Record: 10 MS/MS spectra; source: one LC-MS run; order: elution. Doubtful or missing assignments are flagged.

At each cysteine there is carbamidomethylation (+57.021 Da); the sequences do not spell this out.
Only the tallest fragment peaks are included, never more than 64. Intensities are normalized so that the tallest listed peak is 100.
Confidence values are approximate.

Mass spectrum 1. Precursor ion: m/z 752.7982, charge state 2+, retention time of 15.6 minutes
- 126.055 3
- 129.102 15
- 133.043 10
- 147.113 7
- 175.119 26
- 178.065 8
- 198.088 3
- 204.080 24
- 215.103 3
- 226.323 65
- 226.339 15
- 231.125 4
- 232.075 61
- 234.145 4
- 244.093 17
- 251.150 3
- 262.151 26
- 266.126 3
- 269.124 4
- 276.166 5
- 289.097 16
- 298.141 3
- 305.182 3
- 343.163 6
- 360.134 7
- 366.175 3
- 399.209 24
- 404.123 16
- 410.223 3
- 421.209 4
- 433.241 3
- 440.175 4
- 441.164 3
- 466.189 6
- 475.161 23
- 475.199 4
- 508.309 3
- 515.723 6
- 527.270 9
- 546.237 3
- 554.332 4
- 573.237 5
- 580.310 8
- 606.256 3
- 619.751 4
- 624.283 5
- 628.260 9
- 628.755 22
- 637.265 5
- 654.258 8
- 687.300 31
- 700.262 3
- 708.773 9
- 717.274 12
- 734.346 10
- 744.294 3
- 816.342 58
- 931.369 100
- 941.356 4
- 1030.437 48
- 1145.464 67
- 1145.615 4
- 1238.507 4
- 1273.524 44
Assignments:
| m/z | ion |
|---|---|
| 175.119 | y1 |
| 262.151 | y2 |
| 399.209 | y3 |
| 527.270 | y4 |
| 687.300 | y5 |
| 816.342 | y6 |
| 931.369 | y7 |
| 466.189 | y7++ |
| 1030.437 | y8 |
| 515.723 | y8++ |
| 1145.464 | y9 |
| 573.237 | y9++ |
| 1273.524 | y10 |
| 637.265 | y10++ |
| 717.274 | y11++ |
| 232.075 | b2 |
| 360.134 | b3 |
| 475.161 | b4 |
| 628.260 | y10-H2O++ |
| 628.755 | y10-NH3++ |
| 708.773 | y11-NH3++ |
| 204.080 | a2 |
| 215.103 | int. DV |
| 244.093 | int. QD |
| 266.126 | int. QH |
| 289.097 | int. CQ |
| 343.163 | int. QDV |
| 404.123 | int. CQD |
| 133.043 | C(cam) immonium |
Candidate: ACQDVDECQHSR (99%)
Protein match: Nidogen 1 (Nid1, F1LM84) | Residues: 798-809 | Order not shown by the fragments: none

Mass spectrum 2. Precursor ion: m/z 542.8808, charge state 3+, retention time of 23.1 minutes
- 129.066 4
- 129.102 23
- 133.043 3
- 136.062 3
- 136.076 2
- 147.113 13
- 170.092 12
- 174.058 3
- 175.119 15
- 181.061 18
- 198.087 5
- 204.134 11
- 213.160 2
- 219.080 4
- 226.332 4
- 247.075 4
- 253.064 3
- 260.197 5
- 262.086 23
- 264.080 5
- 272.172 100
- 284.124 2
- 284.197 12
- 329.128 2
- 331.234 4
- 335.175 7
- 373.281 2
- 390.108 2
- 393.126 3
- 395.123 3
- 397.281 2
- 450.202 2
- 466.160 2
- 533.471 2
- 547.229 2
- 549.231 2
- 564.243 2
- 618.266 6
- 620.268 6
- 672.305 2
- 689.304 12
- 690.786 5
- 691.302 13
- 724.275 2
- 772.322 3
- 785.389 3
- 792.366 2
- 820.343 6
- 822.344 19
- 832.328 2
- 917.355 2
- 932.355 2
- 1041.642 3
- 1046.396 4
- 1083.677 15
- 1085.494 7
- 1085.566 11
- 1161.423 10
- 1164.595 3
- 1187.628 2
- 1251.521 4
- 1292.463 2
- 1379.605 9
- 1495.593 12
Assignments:
| m/z | ion |
|---|---|
| 147.113 | y1 |
| 204.134 | y2 |
| 335.175 | y3 |
| 450.202 | y4 |
| 564.243 | y5 |
| 724.275 | y6 |
| 1251.521 | y11 |
| 690.786 | y12++ |
| 1495.593 | y13 |
| 247.075 | b2 |
| 832.328 | b7 |
| 1292.463 | b11 |
| 129.102 | y1-H2O |
| 219.080 | a2 |
| 133.043 | C(cam) immonium |
Candidate: MDEARDNACNDMGK (99%)
Order not shown by the fragments: A4-N7

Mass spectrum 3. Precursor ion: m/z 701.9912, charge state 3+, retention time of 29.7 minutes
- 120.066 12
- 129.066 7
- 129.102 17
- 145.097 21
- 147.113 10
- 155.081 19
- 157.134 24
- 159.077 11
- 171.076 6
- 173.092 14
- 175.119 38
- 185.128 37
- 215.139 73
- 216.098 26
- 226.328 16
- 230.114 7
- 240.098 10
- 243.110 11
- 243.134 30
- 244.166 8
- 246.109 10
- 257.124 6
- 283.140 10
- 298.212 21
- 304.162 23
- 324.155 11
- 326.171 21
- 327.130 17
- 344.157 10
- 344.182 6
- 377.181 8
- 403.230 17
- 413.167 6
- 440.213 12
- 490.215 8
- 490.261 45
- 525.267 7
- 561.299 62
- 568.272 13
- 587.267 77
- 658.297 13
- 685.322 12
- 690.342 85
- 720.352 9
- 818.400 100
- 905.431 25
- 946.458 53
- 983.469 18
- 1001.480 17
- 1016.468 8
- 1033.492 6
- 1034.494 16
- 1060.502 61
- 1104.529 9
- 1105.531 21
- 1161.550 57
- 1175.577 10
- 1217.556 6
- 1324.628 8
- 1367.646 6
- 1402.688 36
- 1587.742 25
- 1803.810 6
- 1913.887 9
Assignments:
| m/z | ion |
|---|---|
| 120.066 | y1 |
| 490.215 | y5 |
| 587.267 | y6 |
| 1175.577 | y11 |
| 1587.742 | y15 |
| 1803.810 | y17 |
| 173.092 | b2 |
| 159.077 | y2-H2O |
| 246.109 | y3-H2O |
| 155.081 | b2-H2O |
| 283.140 | b3-H2O |
| 145.097 | a2 |
| 324.155 | int. PPE |
| 413.167 | int. EPGE |
Candidate: ATQSEPGEEPRHPTPPESGT (90%)
Protein match: Protein phosphatase 1 regulatory subunit 1B (Ppp1r1b, Q6J4I0) | Residues: 186-205 | Order not shown by the fragments: A1-T2, S4-E5, P6-E9, P10-T14, P16-G19
Another precursor seems to contribute: ELTNQQEASVER/2 at m/z 702.34, with y1 175.119, b2 243.134, y2 304.162, b3 344.182, y3 403.230, y4 490.261, y5 561.299, y6 690.342, y7 818.400, y8 946.458, y9 1060.502, y10 1161.550

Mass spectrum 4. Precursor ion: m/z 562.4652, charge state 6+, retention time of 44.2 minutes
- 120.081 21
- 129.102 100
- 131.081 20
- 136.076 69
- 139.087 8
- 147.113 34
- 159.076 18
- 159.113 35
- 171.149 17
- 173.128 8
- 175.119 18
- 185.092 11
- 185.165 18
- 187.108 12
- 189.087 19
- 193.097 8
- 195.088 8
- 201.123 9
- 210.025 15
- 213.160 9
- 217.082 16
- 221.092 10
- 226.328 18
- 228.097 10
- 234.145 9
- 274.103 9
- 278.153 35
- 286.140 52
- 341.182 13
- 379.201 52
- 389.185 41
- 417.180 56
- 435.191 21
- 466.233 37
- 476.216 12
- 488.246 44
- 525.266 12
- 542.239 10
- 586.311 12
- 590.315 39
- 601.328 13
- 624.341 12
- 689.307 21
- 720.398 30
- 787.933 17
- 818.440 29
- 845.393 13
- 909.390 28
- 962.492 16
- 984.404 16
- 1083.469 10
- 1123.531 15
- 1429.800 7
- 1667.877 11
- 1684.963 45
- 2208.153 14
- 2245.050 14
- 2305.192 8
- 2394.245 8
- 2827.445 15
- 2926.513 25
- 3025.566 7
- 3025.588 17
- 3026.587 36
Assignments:
| m/z | ion |
|---|---|
| 147.113 | y1 |
| 234.145 | y2 |
| 525.266 | y5 |
| 624.341 | y6 |
| 818.440 | y8 |
| 2827.445 | y26 |
| 2926.513 | y27 |
| 3025.588 | y28 |
| 159.076 | b2 |
| 129.102 | y1-H2O |
| 228.097 | b3-H2O |
| 131.081 | a2 |
| 136.076 | Y immonium |
| 3026.587 | y28 13C |
Candidate: ASSVVVSGTPIRRPMGQMRPDNSKPPVYGASK (90%)
Protein match: Fumarylacetoacetase (Fah, P25093) | Residues: 163-194 | Order not shown by the fragments: A1-S2, S3-V4, S7-K24, Y28-A30

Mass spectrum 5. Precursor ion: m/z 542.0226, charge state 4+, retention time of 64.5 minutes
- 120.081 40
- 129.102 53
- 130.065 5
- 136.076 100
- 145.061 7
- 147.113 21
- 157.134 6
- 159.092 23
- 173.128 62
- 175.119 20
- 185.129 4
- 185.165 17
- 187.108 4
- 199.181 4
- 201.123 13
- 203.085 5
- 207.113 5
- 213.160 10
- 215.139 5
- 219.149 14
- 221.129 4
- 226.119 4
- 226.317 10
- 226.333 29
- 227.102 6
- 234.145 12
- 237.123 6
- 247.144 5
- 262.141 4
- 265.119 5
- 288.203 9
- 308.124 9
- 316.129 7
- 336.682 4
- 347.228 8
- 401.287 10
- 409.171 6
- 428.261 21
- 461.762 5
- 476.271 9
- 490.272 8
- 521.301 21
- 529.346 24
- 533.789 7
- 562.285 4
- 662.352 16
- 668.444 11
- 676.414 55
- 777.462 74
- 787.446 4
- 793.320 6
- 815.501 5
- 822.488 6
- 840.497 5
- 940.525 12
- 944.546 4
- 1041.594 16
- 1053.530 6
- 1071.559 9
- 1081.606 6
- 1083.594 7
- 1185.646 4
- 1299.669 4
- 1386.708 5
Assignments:
| m/z | ion |
|---|---|
| 147.113 | y1 |
| 262.141 | y2 |
| 815.501 | y7 |
| 944.546 | y8 |
| 1041.594 | y9 |
| 521.301 | y9++ |
| 201.123 | b2 |
| 129.102 | y1-H2O |
| 173.128 | a2 |
Candidate: SIMM(+15.99)DGKDVMPEVNKVLDK (35%); SIMMDGKDVM(+15.99)PEVNKVLDK (30%); SIM(+15.99)MDGKDVMPEVNKVLDK (25%)
Localization is not certain.
Protein match: Glucose-6-phosphate isomerase (Gpi, Q6P6V0) | Residues: 110-128
Another precursor seems to contribute: SGYTFQLLR/2 at m/z 542.79, with b2 145.061, y1 175.119, y2 288.203, b3 308.124, y3 401.287, b4 409.171, y4 529.346, y5 676.414, y6 777.462, y7 940.525

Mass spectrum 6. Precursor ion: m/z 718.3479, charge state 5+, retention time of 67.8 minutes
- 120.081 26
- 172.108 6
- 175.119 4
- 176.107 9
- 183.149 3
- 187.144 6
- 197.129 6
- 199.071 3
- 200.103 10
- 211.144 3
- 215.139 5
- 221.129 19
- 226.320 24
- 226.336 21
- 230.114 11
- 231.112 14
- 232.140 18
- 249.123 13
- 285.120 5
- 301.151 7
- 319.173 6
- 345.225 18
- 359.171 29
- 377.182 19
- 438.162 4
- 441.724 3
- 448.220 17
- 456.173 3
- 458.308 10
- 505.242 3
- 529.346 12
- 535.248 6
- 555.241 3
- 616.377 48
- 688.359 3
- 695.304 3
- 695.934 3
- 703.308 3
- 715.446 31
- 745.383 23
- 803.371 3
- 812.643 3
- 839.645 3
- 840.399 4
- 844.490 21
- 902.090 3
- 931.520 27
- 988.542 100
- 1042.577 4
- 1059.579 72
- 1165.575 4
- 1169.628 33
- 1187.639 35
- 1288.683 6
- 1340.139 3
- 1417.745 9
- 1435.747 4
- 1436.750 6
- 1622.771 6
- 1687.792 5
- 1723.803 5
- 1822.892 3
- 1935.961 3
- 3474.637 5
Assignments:
| m/z | ion |
|---|---|
| 175.119 | y1 |
| 319.173 | y3 |
| 535.248 | y5 |
| 745.383 | y7 |
| 441.724 | y8++ |
| 1165.575 | y10 |
| 1723.803 | y15 |
| 1822.892 | y16 |
| 1622.771 | y28++ |
| 3474.637 | y30 |
| 215.139 | b2 |
| 1935.961 | b17 |
| 197.129 | b2-H2O |
| 187.144 | a2 |
Candidate: LTEACAHLRDPDCLLVATDRDPWHPLTDGSR (90%)
Protein match: Chronophin (Pdxp, Q8VD52) | Residues: 155-185 | Order not shown by the fragments: A4-L15, T18-D21, P22-W23, P25-L26, T27-D28, G29-S30

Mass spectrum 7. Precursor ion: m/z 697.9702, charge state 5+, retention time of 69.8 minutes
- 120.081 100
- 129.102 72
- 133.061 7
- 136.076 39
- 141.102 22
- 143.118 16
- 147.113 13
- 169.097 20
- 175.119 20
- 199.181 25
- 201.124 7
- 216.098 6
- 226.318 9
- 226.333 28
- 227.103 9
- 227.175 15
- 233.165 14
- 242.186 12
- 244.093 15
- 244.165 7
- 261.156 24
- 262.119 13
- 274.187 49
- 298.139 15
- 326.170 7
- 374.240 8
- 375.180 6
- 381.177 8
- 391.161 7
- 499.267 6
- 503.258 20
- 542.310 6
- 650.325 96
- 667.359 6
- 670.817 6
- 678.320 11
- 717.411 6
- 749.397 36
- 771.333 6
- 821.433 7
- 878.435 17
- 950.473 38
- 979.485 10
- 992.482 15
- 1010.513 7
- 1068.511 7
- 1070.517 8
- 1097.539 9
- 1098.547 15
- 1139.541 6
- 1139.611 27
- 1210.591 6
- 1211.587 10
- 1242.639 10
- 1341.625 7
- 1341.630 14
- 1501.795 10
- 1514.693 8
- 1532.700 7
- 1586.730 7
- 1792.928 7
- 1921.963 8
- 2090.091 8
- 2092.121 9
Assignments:
| m/z | ion |
|---|---|
| 147.113 | y1 |
| 1070.517 | y9 |
| 992.482 | y26+++ |
| 227.175 | b2 |
| 129.102 | y1-H2O |
| 242.186 | y2-H2O |
| 950.473 | b17-H2O++ |
| 199.181 | a2 |
| 136.076 | Y immonium |
Candidate: LLAVNNTNLQDVRHEEAVASLKNTSDMVYLK (60%)

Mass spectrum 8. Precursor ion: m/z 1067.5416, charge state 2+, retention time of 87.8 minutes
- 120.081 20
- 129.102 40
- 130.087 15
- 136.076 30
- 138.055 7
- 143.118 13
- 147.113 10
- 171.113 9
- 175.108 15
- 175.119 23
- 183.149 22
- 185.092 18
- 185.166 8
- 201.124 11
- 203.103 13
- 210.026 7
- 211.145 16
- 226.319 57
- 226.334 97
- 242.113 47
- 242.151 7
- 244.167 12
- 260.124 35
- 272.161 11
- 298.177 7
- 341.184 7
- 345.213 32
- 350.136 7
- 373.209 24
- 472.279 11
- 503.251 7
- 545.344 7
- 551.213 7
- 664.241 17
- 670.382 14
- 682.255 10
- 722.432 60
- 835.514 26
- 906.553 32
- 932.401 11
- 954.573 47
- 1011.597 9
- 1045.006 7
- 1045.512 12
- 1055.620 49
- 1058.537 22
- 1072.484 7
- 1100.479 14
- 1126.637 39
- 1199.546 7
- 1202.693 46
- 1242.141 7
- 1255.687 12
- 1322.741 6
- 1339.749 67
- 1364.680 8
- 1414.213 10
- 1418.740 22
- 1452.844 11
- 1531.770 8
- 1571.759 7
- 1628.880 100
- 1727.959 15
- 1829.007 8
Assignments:
| m/z | ion |
|---|---|
| 175.119 | y1 |
| 545.344 | y5 |
| 954.573 | y9 |
| 1055.620 | y10 |
| 1202.693 | y11 |
| 1339.749 | y12 |
| 670.382 | y12++ |
| 1452.844 | y13 |
| 551.213 | b5 |
| 682.255 | b6 |
| 932.401 | b8 |
| 1322.741 | y12-NH3 |
| 664.241 | b6-H2O |
| 1571.759 | b14-H2O |
| 1058.537 | prec-H2O++ |
| 242.151 | int. ALG |
| 120.081 | F immonium |
| 136.076 | Y immonium |
Candidate: ESGYNMIHFTPLQALGLSR (90%)
Protein match: Glycogen debranching enzyme (Agl, A6HVA9) | Residues: 152-170 | Order not shown by the fragments: E1-N5, P11-A14, L15-S18

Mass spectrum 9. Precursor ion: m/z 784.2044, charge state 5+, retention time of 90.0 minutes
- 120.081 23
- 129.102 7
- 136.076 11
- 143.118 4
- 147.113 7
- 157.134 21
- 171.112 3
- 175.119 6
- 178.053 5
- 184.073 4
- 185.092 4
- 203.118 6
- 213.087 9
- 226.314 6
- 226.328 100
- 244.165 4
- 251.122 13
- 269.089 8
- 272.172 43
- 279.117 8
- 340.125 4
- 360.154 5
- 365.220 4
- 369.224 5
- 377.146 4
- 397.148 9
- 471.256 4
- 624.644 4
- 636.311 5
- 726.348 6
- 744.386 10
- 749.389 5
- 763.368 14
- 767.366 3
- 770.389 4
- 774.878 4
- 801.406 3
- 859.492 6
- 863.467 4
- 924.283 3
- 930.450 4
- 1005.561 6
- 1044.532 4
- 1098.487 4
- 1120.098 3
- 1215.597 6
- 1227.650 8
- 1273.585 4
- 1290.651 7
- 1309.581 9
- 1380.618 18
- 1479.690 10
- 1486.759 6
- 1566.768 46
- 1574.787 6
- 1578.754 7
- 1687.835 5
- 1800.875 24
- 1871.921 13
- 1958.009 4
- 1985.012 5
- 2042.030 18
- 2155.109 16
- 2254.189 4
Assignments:
| m/z | ion |
|---|---|
| 175.119 | y1 |
| 636.311 | y5 |
| 749.389 | y6 |
| 1290.651 | y10 |
| 1574.787 | y12 |
| 1800.875 | y14 |
| 1871.921 | y15 |
| 624.644 | y15+++ |
| 1985.012 | y16 |
| 2042.030 | y17 |
| 2155.109 | y18 |
| 2254.189 | y19 |
| 801.406 | b8 |
| 157.134 | a2 |
| 360.154 | int. PDF |
| 120.081 | F immonium |
| 136.076 | Y immonium |
Candidate: ALPDFTGVQTHDPNAVVIGLAPEHFHYQLLNEAFR (90%)
Order not shown by the fragments: A1-V8, Q9-V16, P22-E23, H24-F25, H26-L29, N31-F34

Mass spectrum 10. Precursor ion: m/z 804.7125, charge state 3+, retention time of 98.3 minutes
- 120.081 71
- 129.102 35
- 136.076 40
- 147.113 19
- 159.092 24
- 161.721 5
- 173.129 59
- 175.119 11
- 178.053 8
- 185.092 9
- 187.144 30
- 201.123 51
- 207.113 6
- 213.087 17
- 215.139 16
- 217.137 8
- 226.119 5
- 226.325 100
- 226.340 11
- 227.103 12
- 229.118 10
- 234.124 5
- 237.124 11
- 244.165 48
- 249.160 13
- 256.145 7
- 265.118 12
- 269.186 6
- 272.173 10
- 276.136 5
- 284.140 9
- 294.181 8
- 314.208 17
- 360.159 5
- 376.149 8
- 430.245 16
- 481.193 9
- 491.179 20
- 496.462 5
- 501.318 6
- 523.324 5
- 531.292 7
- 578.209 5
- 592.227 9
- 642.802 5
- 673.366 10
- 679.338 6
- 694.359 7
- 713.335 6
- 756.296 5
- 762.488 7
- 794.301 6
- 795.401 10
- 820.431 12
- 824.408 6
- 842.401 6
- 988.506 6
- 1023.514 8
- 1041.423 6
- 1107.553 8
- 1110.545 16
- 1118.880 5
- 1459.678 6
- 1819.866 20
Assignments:
| m/z | ion |
|---|---|
| 147.113 | y1 |
| 244.165 | y2 |
| 430.245 | y3 |
| 531.292 | y4 |
| 694.359 | y5 |
| 795.401 | y6 |
| 1023.514 | y8 |
| 1110.545 | y9 |
| 1459.678 | y12 |
| 201.123 | b2 |
| 314.208 | b3 |
| 129.102 | y1-H2O |
| 207.113 | y3-NH3++ |
| 173.129 | a2 |
| 185.092 | int. PD-CO |
| 213.087 | int. PD |
| 229.118 | int. LD |
| 237.124 | int. YT-CO |
| 256.145 | int. WP-CO |
| 265.118 | int. YT |
| 284.140 | int. WP |
| 376.149 | int. PDY |
| 481.193 | int. DTYT |
| 491.179 | int. PDYD |
| 578.209 | int. PDYDS |
| 120.081 | F immonium |
| 136.076 | Y immonium |
| 159.092 | W immonium |
Candidate: SLIYTPDYDSFSLDTYTWPK (99%)
Order not shown by the fragments: S1-L2, Y4-Y8, D9-F11, L13-D14

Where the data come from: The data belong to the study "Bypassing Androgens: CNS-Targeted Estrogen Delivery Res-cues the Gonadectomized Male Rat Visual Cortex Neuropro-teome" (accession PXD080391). Sample organism: Rattus norvegicus. Experimental condition: strain: Brown Norway; material: visual cortex; treatment: orchiectomy. Digestion: trypsin. Note that the instrument was Orbitrap Exploris 480.